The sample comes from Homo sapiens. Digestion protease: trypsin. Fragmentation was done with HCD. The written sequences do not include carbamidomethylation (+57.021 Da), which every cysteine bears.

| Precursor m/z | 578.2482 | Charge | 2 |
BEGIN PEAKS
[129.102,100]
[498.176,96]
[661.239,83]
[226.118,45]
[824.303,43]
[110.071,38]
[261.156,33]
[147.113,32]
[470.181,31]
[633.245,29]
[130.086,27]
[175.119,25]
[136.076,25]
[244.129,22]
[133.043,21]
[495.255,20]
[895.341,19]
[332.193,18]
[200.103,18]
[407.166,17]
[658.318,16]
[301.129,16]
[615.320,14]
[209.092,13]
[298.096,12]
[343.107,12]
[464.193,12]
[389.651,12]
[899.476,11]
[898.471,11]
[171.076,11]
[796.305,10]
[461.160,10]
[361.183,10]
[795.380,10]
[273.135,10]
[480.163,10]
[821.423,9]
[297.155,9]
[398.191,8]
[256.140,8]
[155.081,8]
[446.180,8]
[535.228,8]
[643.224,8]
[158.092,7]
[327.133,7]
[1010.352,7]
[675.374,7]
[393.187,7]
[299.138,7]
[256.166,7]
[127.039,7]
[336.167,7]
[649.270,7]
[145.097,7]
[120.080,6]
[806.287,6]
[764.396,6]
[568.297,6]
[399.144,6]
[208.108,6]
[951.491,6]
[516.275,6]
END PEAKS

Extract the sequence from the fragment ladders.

Neutral mass 1154.482 Da (precursor m/z 578.2482, 2+).

Reading from the C-terminal end, the y series starts at water plus a proton (19.018):
y1 147.113: +128.095 = K
y2 261.156: +114.043 = N
y3 332.193: +71.037 = A
y4 495.255: +163.062 = Y
y5 658.318: +163.063 = Y
y6 795.380: +137.062 = H
Step from the last y ion to MH+: 360.11 = an unassigned stretch

b ions, from the N-terminus, starting at a proton (1.007):
b(n) 498.176: +497.169 = an unassigned stretch
b(n) 661.239: +163.063 = Y
b(n) 824.303: +163.064 = Y
b(n) 895.341: +71.038 = A
Whole peptide (MH+, less water) minus the last b ion: 242.14 = maybe E + L/I, or K + N; order not shown

From these steps alone: <gap 360.11>HYYANK.

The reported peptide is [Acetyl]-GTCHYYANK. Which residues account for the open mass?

Gap 360.11 -> [Acetyl]-GTC[Carbamidomethyl] (360.110)
Calculated mass 1154.481 Da; observed 1154.482 Da.

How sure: secure, 99%
Peak identities: 147.113: y1 | 261.156: y2 | 332.193: y3 | 495.255: y4 | 658.318: y5 | 795.380: y6 | 398.191: y6^2 | 498.176: b4 | 661.239: b5 | 824.303: b6 | 895.341: b7 | 129.102: y1-H2O | 130.086: y1-NH3 | 244.129: y2-NH3 | 343.107: b3-H2O | 480.163: b4-H2O | 643.224: b5-H2O | 806.287: b6-H2O | 470.181: a4 | 633.245: a5 | 796.305: a6 | 273.135: int HY-CO | 298.096: int CH | 299.138: int YY-CO | 301.129: int HY | 327.133: int YY | 399.144: int TCH | 461.160: int CHY | 464.193: int HYY | 535.228: int HYYA | 110.071: Imm-H | 133.043: Imm-C(cam) | 136.076: Imm-Y